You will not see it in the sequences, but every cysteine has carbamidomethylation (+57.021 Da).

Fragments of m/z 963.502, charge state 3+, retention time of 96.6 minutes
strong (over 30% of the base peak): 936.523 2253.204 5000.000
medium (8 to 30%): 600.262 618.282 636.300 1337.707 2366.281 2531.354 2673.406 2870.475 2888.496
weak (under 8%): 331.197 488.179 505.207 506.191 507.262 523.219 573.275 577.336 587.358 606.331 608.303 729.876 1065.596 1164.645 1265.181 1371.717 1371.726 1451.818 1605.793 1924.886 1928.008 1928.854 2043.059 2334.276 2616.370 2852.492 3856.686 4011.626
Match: TNGSYLPLAYEEVVSTVQAYVLTDKK (good, 90%)
PTMs: none | Molecular formula: C131H206N30O43 | Calculated mass: 2887.4855 Da | Intensity explained: 58% | Backbone bonds with an ion: 10 of 25 | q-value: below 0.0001 | From protein: Major vault protein (XAT740_LOCUS17724, A0A814NCW8) | Residues: 203-228
Matched peaks:
505.207	b5-H2O
506.191	b5-NH3
523.219	b5
608.303	a6
618.282	b6-H2O
636.300	b6
1065.596	y9
1164.645	y10
1265.181	y22++
1371.717	b25++
1451.818	y13
1605.793	b15-H2O
2043.059	y18
2253.204	y20
2366.281	y21
2616.370	y23
2673.406	y24
2888.496	precursor

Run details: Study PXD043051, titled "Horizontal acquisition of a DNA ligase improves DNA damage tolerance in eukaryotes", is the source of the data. The biological source of the sample is Adineta vaga. Sample details: material: whole animal soluble protein extract. The digest was prepared with trypsin. Instrument | timsTOF Pro.